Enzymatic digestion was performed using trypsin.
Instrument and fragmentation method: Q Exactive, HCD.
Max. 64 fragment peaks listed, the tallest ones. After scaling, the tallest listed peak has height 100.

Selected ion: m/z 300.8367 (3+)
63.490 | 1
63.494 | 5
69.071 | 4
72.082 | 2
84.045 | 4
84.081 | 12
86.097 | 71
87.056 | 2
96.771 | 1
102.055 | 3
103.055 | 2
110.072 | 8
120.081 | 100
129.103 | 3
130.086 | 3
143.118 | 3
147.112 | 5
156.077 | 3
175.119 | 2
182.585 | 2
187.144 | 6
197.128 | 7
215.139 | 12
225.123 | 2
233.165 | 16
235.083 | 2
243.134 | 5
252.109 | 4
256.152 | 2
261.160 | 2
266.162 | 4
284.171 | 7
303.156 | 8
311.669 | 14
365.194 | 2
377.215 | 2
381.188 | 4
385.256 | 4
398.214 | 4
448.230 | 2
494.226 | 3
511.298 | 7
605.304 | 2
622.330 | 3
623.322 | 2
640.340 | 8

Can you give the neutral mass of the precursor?
The calculation (m/z − 1.00728) × 3 returns 899.488 Da.

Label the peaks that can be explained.
- y1+ +K, 147.112
- y2+ +H, 284.171
- y3+ +N, 398.214
- y4+ +L, 511.298
- y4++, 256.152
- y5+ +E, 640.340
- y6++ +I, 377.215
- b2+ +FI, 261.160
- y1-H2O+, 129.103
- y1-NH3+, 130.086
- y2-H2O+, 266.162
- y3-NH3+, 381.188
- y5-H2O+, 622.330
- y5-H2O++, 311.669
- a2+, 233.165
- internal IE-CO, 215.139
- internal IE-H2O, 225.123
- internal IE, 243.134
- internal NH, 252.109
- internal LNH, 365.194
- imm(E-H2O), 84.045
- imm(K-NH3), 84.081
- imm(L/I), 86.097
- imm(N), 87.056
- imm(E), 102.055
- imm(H), 110.072
- imm(F), 120.081

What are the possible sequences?
FIELNHK
Chance of being right: 0.99
Could also be: none in contention

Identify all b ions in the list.
b2.

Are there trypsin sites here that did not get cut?
None.

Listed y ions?
y1, y2, y3, y4, y5 and y6.

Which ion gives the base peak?
mz=120.081; ion=imm(F); description=the immonium ion of phenylalanine